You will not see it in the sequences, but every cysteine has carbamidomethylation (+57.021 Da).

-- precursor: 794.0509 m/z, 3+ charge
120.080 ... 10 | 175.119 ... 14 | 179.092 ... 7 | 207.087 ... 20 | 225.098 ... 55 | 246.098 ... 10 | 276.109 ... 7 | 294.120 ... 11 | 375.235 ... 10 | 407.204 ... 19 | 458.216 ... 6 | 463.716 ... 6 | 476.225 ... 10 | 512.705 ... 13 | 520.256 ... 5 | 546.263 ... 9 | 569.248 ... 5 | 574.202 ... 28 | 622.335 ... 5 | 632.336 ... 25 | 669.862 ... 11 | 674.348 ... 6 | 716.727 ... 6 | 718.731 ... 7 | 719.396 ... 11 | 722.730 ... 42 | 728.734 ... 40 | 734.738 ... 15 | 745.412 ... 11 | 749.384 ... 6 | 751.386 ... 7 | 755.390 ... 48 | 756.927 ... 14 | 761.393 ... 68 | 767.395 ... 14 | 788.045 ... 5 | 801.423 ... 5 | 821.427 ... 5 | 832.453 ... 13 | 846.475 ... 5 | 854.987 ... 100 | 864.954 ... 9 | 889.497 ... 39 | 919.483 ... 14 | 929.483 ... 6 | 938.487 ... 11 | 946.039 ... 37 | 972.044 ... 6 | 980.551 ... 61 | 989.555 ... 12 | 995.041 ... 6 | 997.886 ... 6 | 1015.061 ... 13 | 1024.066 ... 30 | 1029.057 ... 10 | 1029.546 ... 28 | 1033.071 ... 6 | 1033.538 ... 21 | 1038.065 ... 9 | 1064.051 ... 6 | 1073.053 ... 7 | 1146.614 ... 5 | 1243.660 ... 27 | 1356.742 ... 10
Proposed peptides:
  HSS[+79.9663]IS[+79.9663]PVRLPLNSSLGAELSR - 90%
  HS[+79.9663]SIS[+79.9663]PVRLPLNSSLGAELSR - 5%
Elemental formula: C95H164N30O37P2
Calculated mass: 2379.1349 Da
Error: -1.7 ppm
Precursor neutral mass: 2379.131 Da
Assignments (first sequence):
175.119  y1
375.235  y3
632.336  y6
832.453  y8
919.483  y9
1146.614  y11
1243.660  y12
622.335  y12^2
1356.742  y13
756.927  y14^2
854.987  y16^2
938.487  y17^2
225.098  b2
512.705  b8^2
569.248  b9^2
846.475  y16-NH3^2
889.497  y17-H3PO4^2
929.483  y17-H2O^2
946.039  y18-H3PO4^2
1029.546  y19-H3PO4^2
1073.053  y20-H3PO4^2
207.087  b2-H2O
294.120  b3-H3PO4
407.204  b4-H3PO4
574.202  b5-H3PO4
463.716  b8-H3PO4^2
520.256  b9-H3PO4^2
761.393  parent-H3PO4^3
788.045  parent-H2O^3

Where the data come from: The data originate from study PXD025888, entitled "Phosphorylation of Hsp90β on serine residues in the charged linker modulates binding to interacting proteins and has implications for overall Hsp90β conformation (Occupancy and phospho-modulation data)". The sample under study is from Homo sapiens. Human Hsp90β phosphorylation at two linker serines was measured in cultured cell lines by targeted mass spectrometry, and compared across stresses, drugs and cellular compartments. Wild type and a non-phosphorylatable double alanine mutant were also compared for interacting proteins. Which instrument? Orbitrap Fusion.